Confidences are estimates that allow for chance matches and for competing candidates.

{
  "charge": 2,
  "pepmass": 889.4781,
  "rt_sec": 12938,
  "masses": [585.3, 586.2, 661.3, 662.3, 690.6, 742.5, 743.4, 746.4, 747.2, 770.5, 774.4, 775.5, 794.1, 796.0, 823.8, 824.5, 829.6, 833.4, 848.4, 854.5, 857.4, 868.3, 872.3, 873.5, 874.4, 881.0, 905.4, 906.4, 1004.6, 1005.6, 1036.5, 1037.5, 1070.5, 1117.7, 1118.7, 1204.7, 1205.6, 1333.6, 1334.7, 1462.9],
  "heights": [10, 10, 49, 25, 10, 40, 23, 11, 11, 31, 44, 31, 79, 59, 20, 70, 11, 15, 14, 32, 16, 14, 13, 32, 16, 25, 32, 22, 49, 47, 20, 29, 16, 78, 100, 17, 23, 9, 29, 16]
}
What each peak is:
m/z 661.3: y6
m/z 774.4: y7 +L
m/z 873.5: y8 +V
m/z 1036.5: y9 +Y
m/z 742.5: b5
m/z 905.4: b6 +Y
m/z 1004.6: b7 +V
m/z 1117.7: b8 +L
m/z 1204.7: b9 +S
m/z 1333.6: b10 +E
m/z 662.3: y6 isotope
m/z 743.4: b5 isotope
m/z 874.4: y8 isotope
m/z 906.4: b6 isotope
Best hit: (tmt)-GIQDVYVLSEQQGL, 90%
PTMs: a TMT 6/10/11-plex tag on the N-terminus; Calculated monoisotopic mass: 1776.9461 Da; Precursor mass error: -2.5 ppm; Intensity explained: 38%; Protein's organism: Rattus norvegicus; Residues the ladder does not order: G1-V5, Q11-L14

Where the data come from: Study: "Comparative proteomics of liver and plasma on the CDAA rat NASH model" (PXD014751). Sample from Rattus norvegicus. Conditions of this sample: strain: Han Wistar (RjHan:WI); time: 12 weeks on diet; diet: CDAA and CSAA animals mixed in one TMT plex. Proteolysis: trypsin. Recorded with CID fragmentation (instrument: Orbitrap Fusion Lumos). Fragment tolerance: 0.5 m/z.